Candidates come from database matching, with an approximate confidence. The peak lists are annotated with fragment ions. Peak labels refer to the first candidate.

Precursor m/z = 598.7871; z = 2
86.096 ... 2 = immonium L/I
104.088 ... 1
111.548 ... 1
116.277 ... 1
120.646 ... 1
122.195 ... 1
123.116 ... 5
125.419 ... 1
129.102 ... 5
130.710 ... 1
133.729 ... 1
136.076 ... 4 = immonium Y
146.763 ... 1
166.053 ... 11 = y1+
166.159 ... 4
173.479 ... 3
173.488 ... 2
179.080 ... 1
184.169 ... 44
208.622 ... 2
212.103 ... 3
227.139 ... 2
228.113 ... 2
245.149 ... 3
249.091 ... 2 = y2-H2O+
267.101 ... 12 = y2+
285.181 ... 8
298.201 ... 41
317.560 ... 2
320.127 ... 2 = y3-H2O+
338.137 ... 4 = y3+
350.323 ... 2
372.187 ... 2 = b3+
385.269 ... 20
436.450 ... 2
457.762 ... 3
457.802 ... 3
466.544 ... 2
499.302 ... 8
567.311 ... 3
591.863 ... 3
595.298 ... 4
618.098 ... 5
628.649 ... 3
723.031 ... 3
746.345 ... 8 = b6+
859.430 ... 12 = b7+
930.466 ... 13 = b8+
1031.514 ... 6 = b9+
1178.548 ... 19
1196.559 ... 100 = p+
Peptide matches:
1. KQDPNYLATM[Oxidation]: 99%
Formula: C51H81N13O18S
Theoretical neutral mass: 1195.5543 Da
Error: +4.4 ppm
Share of listed intensity explained: 45%
Cleavages seen: 5 of 9
From protein: DDB1- and CUL4-associated factor 7 (DCAF7, P61962)
Protein positions: 231-240
Species: Homo sapiens
Residues the ladder does not order: K1-D3, P4-Y6

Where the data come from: The sample was taken from Homo sapiens. Sample details: run type: fraction series; strain: SK-N-MC expressing HLA-A*02:01; material: cells; health: Ewing sarcoma; treatment: untreated; extract: HLA class I peptides (bb7.2 immunoprecipitation); fraction: 8. Take into account that no protease digestion was applied to these peptides. MS/MS acquired on Orbitrap Fusion.